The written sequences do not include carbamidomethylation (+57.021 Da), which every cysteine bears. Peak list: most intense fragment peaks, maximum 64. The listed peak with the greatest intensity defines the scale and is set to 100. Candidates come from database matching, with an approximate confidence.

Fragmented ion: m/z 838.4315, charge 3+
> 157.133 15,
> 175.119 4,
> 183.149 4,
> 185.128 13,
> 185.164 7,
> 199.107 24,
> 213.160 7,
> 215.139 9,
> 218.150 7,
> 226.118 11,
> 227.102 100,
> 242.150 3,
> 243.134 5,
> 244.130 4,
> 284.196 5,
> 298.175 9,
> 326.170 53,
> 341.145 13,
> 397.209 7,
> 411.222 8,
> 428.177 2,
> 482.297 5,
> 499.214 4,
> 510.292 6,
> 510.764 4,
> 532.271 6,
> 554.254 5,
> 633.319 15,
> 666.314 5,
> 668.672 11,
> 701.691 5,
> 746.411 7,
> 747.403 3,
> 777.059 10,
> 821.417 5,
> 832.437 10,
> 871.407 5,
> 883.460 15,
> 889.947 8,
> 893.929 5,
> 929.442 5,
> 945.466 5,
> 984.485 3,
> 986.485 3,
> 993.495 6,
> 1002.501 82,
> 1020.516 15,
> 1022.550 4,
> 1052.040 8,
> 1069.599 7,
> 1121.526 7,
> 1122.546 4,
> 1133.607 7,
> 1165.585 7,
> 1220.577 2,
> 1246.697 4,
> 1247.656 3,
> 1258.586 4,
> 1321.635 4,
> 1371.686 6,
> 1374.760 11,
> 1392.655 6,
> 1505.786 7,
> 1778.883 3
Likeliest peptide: ALPEVPQDSAMGALIHHITGGAEAK (confidence 0.99)
Modifications: none | Chemical formula: C109H177N31O35S | Calculated monoisotopic mass: 2512.2744 Da | Mass error: -0.7 ppm | Matched intensity: 77% | Bond coverage: 15 of 24 | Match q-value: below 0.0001 | From protein: Methylenetetrahydrofolate--tRNA-(uracil-5-)-methyltransferase TrmFO (trmFO, Q5LST0) | Organism: Ruegeria pomeroyi
Interpreted peaks:
ion	m/z
internal PE	227.102
y20++	1002.501
internal PEV	326.170
internal PE-CO	199.107
a2+	157.133
y7+	633.319
y10+	1020.516
y9+	883.460
b2+	185.128
internal PQD	341.145
internal PQ	226.118
y14+	1374.760
y23+++	777.059
y17++	832.437
internal IT	215.139
b4+	411.222
y18++	889.947
y21++	1052.040
y8+	746.411
y2+	218.150
b11-H2O+	1121.526
y11+	1133.607
y15+	1505.786
y6+	532.271
b5+	510.292
y20-H2O++	993.495
y19-NH3++	945.466
a5+	482.297
internal PQDSA	499.214
y10++	510.764
y12+	1246.697
y18+	1778.883
internal GAL	242.150
internal PQDS	428.177

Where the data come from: The study covers Alteromonas macleodii and Ruegeria pomeroyi DSS-3. The sample: strain: DSS-3; material: cells; medium: acetate. Peptides were generated by digestion with trypsin. Recorded on Orbitrap Fusion.